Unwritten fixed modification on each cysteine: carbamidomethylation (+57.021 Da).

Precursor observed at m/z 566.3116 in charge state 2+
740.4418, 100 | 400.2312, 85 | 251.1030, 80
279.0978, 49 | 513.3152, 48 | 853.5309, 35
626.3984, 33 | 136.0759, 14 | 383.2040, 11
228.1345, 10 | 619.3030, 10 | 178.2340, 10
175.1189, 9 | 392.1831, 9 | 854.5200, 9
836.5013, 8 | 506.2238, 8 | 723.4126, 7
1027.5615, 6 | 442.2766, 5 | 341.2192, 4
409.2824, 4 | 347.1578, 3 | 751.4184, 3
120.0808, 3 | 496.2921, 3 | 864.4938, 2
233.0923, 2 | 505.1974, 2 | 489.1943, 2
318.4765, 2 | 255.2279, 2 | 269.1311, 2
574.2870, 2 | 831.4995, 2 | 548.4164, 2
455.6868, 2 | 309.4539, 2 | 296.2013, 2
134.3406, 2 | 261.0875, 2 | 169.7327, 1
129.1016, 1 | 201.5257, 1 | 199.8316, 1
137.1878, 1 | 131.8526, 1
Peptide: DYLNLLPQR
Match probability: 99%
Elemental formula: C51H82N14O15 | Intensity explained: 88% | Bonds covered: 6 of 8 | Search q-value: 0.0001 | Order not shown by the fragments: D1-Y2, P7-Q8
Ions assigned:
  136.0759 immonium Y
  175.1189 y1
  228.1345 int LN
  251.1030 a2
  261.0875 b2-H2O
  279.0978 b2
  341.2192 int LNL
  383.2040 y3-NH3
  392.1831 b3
  400.2312 y3
  489.1943 b4-NH3
  496.2921 y4-NH3
  506.2238 b4
  513.3152 y4
  619.3030 b5
  626.3984 y5
  723.4126 y6-NH3
  740.4418 y6
  836.5013 y7-NH3
  853.5309 y7

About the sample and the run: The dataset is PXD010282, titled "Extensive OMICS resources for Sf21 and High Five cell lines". Species in the dataset: Spodoptera frugiperda and Trichoplusia ni. Conditions of this sample: strain: High Five; material: cells; extract: tryptic peptides, high pH reversed-phase prefractionated; method: MaxQuant Andromeda peak list, HCD FTMS. The digesting enzyme was trypsin. Where isotope peaks gave a fragment's charge, it was converted to its singly charged m/z.